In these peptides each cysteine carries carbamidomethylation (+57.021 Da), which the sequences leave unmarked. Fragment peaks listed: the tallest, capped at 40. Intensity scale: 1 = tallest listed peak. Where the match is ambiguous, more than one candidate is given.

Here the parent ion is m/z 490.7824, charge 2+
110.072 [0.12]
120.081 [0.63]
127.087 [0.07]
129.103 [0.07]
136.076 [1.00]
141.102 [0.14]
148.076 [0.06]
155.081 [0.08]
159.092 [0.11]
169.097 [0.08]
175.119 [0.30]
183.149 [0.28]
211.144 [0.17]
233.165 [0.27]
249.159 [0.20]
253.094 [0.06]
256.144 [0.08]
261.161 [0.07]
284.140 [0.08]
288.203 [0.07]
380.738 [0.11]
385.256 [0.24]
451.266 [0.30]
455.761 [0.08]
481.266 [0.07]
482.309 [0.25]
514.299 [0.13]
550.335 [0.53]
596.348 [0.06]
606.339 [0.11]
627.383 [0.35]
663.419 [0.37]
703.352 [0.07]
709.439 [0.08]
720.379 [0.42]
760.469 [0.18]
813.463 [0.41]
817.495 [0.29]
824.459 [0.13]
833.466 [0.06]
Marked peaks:
mz,ion
136.08,immonium Y
175.12,y1
288.20,y2
380.74,y6^2+
451.27,y3
550.34,y4
663.42,y5
760.47,y6
817.50,y7
Suggested sequence: YGPLVYLR
Conf.: very high
Mods: none
Molecular formula: C48H73N11O11
Intensity explained: 39%
Backbone bonds with an ion: 7 of 7
Measured neutral mass: 979.550 Da

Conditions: Protein cleavage by trypsin. Mass spectrometer: Q Exactive.